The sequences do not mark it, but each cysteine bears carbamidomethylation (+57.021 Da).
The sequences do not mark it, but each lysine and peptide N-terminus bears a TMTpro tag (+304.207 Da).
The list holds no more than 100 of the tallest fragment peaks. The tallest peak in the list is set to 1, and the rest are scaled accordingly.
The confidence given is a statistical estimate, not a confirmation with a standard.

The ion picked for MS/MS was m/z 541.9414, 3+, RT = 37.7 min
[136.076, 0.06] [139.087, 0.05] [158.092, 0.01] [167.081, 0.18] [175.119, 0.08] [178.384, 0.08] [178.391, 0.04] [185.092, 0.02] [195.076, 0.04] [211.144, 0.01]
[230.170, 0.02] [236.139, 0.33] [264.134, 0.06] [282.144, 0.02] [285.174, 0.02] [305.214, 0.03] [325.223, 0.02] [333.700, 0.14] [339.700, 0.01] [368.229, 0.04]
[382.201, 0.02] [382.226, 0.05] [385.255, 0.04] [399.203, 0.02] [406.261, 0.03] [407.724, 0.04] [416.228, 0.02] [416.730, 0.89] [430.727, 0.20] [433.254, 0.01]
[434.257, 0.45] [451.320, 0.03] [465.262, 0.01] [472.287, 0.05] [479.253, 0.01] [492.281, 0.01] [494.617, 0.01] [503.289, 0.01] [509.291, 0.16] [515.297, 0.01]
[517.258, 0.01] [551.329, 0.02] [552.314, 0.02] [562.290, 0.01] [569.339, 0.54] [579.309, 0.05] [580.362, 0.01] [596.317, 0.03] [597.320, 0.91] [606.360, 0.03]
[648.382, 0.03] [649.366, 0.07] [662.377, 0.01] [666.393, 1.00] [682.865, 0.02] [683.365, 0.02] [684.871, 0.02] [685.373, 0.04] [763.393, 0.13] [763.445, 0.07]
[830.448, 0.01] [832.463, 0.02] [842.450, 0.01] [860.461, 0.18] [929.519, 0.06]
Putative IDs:
#1 EYPS(+79.97)PPPSPLR (0.99)
Formula: C65[13C]7H112N15[15N]2O23P; Calculated monoisotopic mass: 1622.8030 Da; Precursor error: -0.4 ppm; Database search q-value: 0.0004; Source protein: Protein TANC2 (Tanc2, A2A690); Location: 1531-1541; Observed mass: 1622.802 Da; Residues whose order the peaks leave open: P3-S4, P9-L10
Interpreted peaks: {"y_1": 175.119, "y_3": 385.255, "y_4": 472.287, "y_5": 569.339, "y_5^2": 285.174, "y_6": 666.393, "y_6^2": 333.700, "y_7": 763.445, "y_7^2": 382.226, "b_1": 434.257, "b_2": 597.320, "y_1-NH3": 158.092, "y_3-NH3": 368.229, "y_5-H2O": 551.329, "y_5-NH3": 552.314, "y_6-H2O": 648.382, "y_6-NH3": 649.366, "y_8-H3PO4": 832.463, "y_9-H3PO4": 929.519, "y_9-H3PO4^2": 465.262, "b_2-H2O": 579.309, "b_4-H3PO4": 763.393, "a_1": 406.261, "PS-H2O internal": 167.081, "PS internal": 185.092, "PL internal": 211.144, "PPS-H2O internal": 264.134, "PPS internal": 282.144, "PPSPL internal": 492.281, "imm(Y)": 136.076, "intact tag": 305.214}

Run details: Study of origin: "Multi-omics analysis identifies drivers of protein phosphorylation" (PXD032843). The sample material stems from Mus musculus. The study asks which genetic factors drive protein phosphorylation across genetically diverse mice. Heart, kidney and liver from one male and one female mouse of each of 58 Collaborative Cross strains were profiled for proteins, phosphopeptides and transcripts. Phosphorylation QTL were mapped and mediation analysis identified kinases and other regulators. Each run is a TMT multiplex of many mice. Sample details: strain: Collaborative Cross strains (mixed in multiplex); material: kidney; treatment: fasted 6 hours; extract: Fe-NTA phosphopeptide enrichment; multiplexed samples: male and female mice of 58 Collaborative Cross strains plus pooled reference. Protease for the digest: trypsin. Note that fragmentation was by HCD.